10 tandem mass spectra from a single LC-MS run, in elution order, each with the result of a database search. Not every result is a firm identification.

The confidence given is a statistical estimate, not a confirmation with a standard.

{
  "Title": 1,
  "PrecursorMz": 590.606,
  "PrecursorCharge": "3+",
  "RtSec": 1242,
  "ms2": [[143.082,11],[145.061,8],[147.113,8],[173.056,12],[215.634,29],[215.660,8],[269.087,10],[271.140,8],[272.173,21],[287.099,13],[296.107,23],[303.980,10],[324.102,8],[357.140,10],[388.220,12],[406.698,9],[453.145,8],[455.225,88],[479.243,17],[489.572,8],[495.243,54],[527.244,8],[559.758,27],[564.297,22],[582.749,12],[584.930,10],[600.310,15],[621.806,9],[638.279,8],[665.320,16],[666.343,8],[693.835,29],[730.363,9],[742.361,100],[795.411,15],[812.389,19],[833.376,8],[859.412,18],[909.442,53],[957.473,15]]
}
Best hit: DGNPGSDGLP[Oxidation]GRDGAP[Oxidation]GAK
Reliability: more likely than not
Explained peaks: 145.06 is a2, 147.11 is y1, 173.06 is b2, 269.09 is b3-H2O, 287.10 is b3, 357.14 is internal PGSD, 388.22 is y4, 479.24 is y10++, 495.24 is y16+++, 527.24 is internal PGSDGL, 564.30 is y12++, 584.93 is precursor-NH3+++, 621.81 is y13++, 665.32 is y14++, 693.84 is y15++, 742.36 is y16++, 957.47 is y10

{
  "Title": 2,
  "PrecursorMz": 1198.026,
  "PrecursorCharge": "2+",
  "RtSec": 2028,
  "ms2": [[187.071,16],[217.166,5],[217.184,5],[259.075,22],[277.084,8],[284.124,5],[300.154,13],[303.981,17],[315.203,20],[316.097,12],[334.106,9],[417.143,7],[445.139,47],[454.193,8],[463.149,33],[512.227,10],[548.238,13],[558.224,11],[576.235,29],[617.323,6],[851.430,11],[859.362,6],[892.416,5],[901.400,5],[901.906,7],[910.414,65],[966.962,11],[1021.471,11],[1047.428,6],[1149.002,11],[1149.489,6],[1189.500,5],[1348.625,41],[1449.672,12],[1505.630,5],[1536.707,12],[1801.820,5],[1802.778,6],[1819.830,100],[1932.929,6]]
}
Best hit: EM[Oxidation]GEIPGESTPTESSTESSQPAK
Reliability: highly likely
Monoisotopic mass: 2394.0380 Da | Protein's organism: Bos taurus | Order not shown by the fragments: E1-M2, P6-E8, P11-E13, S14-E17, S18-Q20, P21-K23
Explained peaks: 187.07 is internal GE, 259.08 is b2-H2O, 277.08 is b2, 284.12 is internal PGE, 300.15 is internal GEI, 315.20 is y3, 316.10 is b3-H2O, 334.11 is b3, 445.14 is b4-H2O, 463.15 is b4, 548.24 is a5, 558.22 is b5-H2O, 576.24 is b5, 617.32 is y6, 859.36 is b8, 901.40 is y18-H2O++, 901.91 is y18-NH3++, 910.41 is y18++, 966.96 is y19++, 1021.47 is y10, 1047.43 is b10, 1189.50 is precursor-NH3++, 1348.63 is y13, 1449.67 is y14, 1536.71 is y15, 1801.82 is y18-H2O, 1802.78 is y18-NH3, 1819.83 is y18, 1932.93 is y19

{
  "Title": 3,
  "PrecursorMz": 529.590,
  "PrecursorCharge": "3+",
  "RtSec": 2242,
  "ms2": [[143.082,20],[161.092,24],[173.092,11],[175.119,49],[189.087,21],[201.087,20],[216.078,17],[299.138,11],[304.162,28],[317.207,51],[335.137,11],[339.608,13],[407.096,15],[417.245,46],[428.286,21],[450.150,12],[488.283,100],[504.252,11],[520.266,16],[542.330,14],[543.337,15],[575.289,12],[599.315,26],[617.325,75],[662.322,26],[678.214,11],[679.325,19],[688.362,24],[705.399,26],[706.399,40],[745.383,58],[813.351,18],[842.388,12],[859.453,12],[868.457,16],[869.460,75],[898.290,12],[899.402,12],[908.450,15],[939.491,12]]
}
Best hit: VGGH[Carbamidomethyl]AAEYGAEALER
Reliability: about even
Could also be: VGGHAAE[Carbamidomethyl]YGAEALER [less likely]
Too few site-determining ions to place the modification firmly.
Explained peaks (best match): 143.08 is internal AA, 173.09 is internal AE-CO, 175.12 is y1, 201.09 is internal AE, 304.16 is y2, 417.25 is y3, 488.28 is y4, 599.32 is y5-H2O, 617.33 is y5, 688.36 is y6, 745.38 is y7, 842.39 is b8, 899.40 is b9, 908.45 is y8

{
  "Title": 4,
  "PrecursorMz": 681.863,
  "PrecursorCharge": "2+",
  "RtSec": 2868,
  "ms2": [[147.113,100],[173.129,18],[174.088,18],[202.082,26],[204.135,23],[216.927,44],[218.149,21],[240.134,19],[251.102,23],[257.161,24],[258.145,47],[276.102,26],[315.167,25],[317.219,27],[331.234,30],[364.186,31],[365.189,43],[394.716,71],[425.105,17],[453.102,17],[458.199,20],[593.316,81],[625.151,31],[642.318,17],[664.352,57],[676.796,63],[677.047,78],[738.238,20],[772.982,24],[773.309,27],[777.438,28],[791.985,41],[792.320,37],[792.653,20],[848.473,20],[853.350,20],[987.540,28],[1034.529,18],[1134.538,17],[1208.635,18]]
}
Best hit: LDVGEAIAPPSHR isolated at M+1
Reliability: highly likely
Monoisotopic mass: 1360.7099 Da | Protein's organism: Bos taurus | Order not shown by the fragments: L1-V3, G4-E5, P9-R13
Explained peaks: 593.32 is y5, 664.35 is y6, 777.44 is y7, 848.47 is y8, 1034.53 is y10

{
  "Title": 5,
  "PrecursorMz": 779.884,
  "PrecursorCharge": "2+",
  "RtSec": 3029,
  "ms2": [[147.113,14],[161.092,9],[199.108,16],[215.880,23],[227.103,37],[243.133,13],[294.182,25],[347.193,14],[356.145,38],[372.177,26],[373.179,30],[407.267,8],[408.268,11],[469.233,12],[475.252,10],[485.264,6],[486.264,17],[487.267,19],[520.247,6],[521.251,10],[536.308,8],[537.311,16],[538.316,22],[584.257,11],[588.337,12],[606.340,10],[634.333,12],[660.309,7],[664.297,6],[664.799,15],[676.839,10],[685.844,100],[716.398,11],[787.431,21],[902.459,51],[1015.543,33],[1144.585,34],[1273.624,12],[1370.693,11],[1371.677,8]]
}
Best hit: TSPEEIDAQLQAEK
Reliability: almost certain
Monoisotopic mass: 1557.7522 Da | Protein's organism: Bos taurus | Order not shown by the fragments: T1-S2, A12-E13
Explained peaks: 147.11 is y1, 161.09 is a2, 199.11 is internal PE-CO, 227.10 is internal PE, 243.13 is internal EI, 347.19 is y3, 356.15 is internal PEE, 372.18 is internal EEI, 469.23 is internal PEEI, 475.25 is y4, 584.26 is internal PEEID, 588.34 is y5, 676.84 is y12-H2O++, 685.84 is y12++, 716.40 is y6, 787.43 is y7, 902.46 is y8, 1015.54 is y9, 1144.59 is y10, 1273.62 is y11, 1370.69 is y12

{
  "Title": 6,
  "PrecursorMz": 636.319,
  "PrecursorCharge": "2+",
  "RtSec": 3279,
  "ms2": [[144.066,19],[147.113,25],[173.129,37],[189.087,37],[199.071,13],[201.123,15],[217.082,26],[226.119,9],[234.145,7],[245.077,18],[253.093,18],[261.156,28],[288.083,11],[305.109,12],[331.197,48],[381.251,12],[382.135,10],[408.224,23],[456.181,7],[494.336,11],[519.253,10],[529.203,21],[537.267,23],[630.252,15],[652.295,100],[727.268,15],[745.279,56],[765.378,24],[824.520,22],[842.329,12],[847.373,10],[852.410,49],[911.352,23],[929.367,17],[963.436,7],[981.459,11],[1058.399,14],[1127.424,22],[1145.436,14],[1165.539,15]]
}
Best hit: DGDC[Carbamidomethyl]PAVLIPSK
Reliability: more likely than not
Explained peaks: 147.11 is y1, 234.15 is y2, 288.08 is b3, 331.20 is y3, 824.52 is y8

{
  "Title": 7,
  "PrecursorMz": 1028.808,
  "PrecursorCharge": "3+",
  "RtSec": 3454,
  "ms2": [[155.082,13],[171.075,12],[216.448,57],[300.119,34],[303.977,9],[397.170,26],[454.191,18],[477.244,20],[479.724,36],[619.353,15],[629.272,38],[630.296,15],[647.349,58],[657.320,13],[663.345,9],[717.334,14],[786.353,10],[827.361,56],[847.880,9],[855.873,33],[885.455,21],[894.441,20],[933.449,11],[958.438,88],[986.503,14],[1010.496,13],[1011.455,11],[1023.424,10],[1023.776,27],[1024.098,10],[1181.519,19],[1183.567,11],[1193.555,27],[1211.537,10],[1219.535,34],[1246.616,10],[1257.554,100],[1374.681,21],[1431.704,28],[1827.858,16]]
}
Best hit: GLPGPPGAP[Oxidation]GPQGFQGPP[Oxidation]GEP[Oxidation]GEP[Oxidation]GASGPM[Oxidation]GPR
Reliability: less likely
Explained peaks: 155.08 is internal PG, 171.08 is internal P[Oxidation]G, 300.12 is internal P[Oxidation]GE, 397.17 is internal PP[Oxidation]GE, 477.24 is internal PGPPGA, 479.72 is y10++, 619.35 is a8, 629.27 is y13++, 630.30 is y6, 647.35 is b8, 717.33 is y7, 827.36 is y17++, 855.87 is y18++, 894.44 is y10-CH4SO, 958.44 is y10, 1193.56 is y13-CH4SO, 1219.54 is y25++, 1246.62 is b14, 1257.55 is y13, 1374.68 is b15, 1431.70 is b16, 1827.86 is b20

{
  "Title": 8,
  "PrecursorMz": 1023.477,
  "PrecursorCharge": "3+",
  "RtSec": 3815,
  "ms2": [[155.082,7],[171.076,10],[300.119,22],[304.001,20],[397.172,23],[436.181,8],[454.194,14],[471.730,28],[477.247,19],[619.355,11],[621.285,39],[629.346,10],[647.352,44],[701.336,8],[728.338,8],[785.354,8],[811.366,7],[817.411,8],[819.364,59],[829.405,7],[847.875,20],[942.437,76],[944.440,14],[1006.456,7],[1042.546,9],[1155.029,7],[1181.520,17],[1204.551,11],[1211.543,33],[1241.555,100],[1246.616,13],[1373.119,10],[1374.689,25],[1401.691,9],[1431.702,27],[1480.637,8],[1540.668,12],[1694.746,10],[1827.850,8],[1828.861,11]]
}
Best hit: GLPGPPGAP[Oxidation]GPQGFQGPP[Oxidation]GEP[Oxidation]GEP[Oxidation]GASGPMGPR
Reliability: about even
Explained peaks: 155.08 is internal PG, 171.08 is internal P[Oxidation]G, 300.12 is internal P[Oxidation]GE, 397.17 is internal PP[Oxidation]GE, 471.73 is y10++, 477.25 is internal PGPPGA, 619.36 is a8, 621.29 is y13++, 629.35 is b8-H2O, 647.35 is b8, 701.34 is y7, 817.41 is b10, 819.36 is y17++, 829.41 is y9, 847.88 is y18++, 942.44 is y10, 1042.55 is b12, 1155.03 is y24++, 1211.54 is y25++, 1241.56 is y13, 1246.62 is b14, 1374.69 is b15, 1431.70 is b16, 1540.67 is y16, 1694.75 is y18, 1827.85 is b20, 1828.86 is b20 13C

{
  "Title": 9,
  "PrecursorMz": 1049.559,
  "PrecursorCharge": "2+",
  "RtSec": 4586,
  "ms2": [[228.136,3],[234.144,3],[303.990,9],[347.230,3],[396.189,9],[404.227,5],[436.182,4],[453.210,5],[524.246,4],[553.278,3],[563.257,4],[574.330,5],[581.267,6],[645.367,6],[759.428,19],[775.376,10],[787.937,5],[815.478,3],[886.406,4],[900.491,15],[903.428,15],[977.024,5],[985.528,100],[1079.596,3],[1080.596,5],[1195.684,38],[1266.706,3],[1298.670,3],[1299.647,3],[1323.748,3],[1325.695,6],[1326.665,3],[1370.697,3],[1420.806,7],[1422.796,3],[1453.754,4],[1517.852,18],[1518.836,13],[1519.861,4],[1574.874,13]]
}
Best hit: GAP[Oxidation]GPQGPPGAP[Oxidation]GPLGIAGLTGAR
Reliability: more likely than not
Explained peaks: 396.19 is b5, 404.23 is y4, 453.21 is internal P[Oxidation]GPQG, 524.25 is b6, 553.28 is a7, 563.26 is b7-H2O, 574.33 is y6, 581.27 is b7, 645.37 is y7, 759.43 is y17++, 775.38 is b9, 787.94 is y18++, 815.48 is y9, 886.41 is b11-NH3, 900.49 is y20++, 903.43 is b11, 977.02 is y22-NH3++, 985.53 is y22++, 1195.68 is y13, 1266.71 is y14, 1323.75 is y15, 1420.81 is y16, 1453.75 is b17, 1517.85 is y17, 1574.87 is y18

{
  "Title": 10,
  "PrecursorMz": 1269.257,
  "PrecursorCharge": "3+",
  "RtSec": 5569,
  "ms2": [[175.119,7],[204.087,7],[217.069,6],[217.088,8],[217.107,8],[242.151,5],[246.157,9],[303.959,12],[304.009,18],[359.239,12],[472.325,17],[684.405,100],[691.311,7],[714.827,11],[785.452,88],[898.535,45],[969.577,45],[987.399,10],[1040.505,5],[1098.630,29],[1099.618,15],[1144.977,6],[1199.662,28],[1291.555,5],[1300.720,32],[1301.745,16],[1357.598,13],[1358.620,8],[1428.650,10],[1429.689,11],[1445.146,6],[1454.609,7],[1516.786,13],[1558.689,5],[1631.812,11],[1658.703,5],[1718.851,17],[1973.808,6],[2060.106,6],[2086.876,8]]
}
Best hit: IDEPSTPYHSMVADDEDALSDSETTEALTPDILAR isolated at M+1
Reliability: highly likely
Monoisotopic mass: 3803.7207 Da | Protein's organism: Bos taurus | Order not shown by the fragments: I1-V12, E16-A18, S22-E23, T25-E26, P30-D31
Explained peaks: 175.12 is y1, 246.16 is y2, 359.24 is y3, 472.33 is y4, 684.41 is y6, 714.83 is b13++, 785.45 is y7, 898.54 is y8, 969.58 is y9, 987.40 is b18++, 1144.98 is b21++, 1199.66 is y11, 1300.72 is y12, 1357.60 is b12, 1428.65 is b13, 1516.79 is y14, 1631.81 is y15, 1658.70 is b15, 1718.85 is y16, 1973.81 is b18, 2086.88 is b19

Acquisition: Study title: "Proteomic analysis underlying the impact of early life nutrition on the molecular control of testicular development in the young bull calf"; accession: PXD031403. The sample was prepared from Bos taurus. Proteins were digested with trypsin. Instrument: Q Exactive, HCD.